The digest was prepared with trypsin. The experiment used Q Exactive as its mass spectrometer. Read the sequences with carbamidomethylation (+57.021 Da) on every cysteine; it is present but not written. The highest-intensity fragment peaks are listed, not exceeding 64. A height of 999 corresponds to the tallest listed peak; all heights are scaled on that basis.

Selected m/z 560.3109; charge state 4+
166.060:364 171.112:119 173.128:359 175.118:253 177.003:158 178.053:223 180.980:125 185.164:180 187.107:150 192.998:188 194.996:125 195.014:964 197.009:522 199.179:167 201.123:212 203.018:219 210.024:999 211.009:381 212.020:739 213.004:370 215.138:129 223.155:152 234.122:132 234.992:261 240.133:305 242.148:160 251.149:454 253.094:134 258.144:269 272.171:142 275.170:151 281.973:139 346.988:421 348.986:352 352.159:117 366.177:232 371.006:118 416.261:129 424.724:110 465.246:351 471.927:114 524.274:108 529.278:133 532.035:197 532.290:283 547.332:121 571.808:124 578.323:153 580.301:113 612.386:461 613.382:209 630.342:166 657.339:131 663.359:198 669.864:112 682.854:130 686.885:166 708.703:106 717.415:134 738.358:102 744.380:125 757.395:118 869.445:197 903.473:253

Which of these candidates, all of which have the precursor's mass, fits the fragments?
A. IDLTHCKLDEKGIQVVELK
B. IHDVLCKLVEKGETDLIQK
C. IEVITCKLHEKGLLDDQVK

IHDVLCKLVEKGETDLIQK, labeled B. Totals of matched b and y ions: 1 for A, 12 for B and 0 for C.

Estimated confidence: 0.99
Explained peaks:
a2: 223.155
b2: 251.149
y2-NH3: 258.144
y2: 275.170
internal-HDV: 352.159
b3: 366.177
b7-H2O++: 424.724
b4: 465.246
y18++++: 532.035
y18++++ M+1: 532.290
y10-H2O++: 571.808
b5: 578.323
y11++: 630.342
y17+++: 663.359
y12++: 686.885
y6: 717.415
b6: 738.358
b15++: 869.445
y8: 903.473